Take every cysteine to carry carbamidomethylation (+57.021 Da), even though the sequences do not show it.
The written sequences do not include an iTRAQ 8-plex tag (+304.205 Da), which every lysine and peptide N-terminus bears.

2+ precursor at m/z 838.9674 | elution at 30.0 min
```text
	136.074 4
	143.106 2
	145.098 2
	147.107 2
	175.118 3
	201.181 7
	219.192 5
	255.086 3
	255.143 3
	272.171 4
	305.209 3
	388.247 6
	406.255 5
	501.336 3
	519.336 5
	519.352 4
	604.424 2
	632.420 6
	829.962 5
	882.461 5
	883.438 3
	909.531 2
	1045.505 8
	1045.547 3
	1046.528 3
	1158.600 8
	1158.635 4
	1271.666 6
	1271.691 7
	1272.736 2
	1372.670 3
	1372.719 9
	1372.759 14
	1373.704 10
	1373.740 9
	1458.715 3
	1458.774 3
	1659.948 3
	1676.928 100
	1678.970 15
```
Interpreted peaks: {"136.07": "imm. Y", "175.12": "y1+", "255.14": "y2-NH3+", "272.17": "y2+", "305.21": "tag ion", "406.26": "b1+", "501.34": "b2-H2O+", "519.35": "b2+", "604.42": "a3+", "632.42": "b3+", "829.96": "precursor-H2O++", "882.46": "y8+", "909.53": "b6+", "1045.51": "y9+", "1158.60": "y10+", "1271.69": "y11+", "1676.93": "precursor+"}
ID: TLLYGGIYGYPR (prob. 0.99)
Chemical formula: C73[13C]7H121N18[15N]O20 | Calculated monoisotopic mass: 1675.9240 Da | Precursor error: -2.3 ppm | Cleavages seen: 7 of 11 | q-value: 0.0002

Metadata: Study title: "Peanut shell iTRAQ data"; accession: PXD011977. Taxon: Arachis hypogaea. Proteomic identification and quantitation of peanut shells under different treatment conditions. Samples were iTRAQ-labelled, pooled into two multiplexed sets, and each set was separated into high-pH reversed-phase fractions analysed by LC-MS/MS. Recorded for this sample: run type: fraction series; material: shell; extract: high-pH reversed-phase peptide fraction; itraq channels: mixed treatment conditions. Proteins were subjected to digestion with trypsin. MS used: TripleTOF 5600.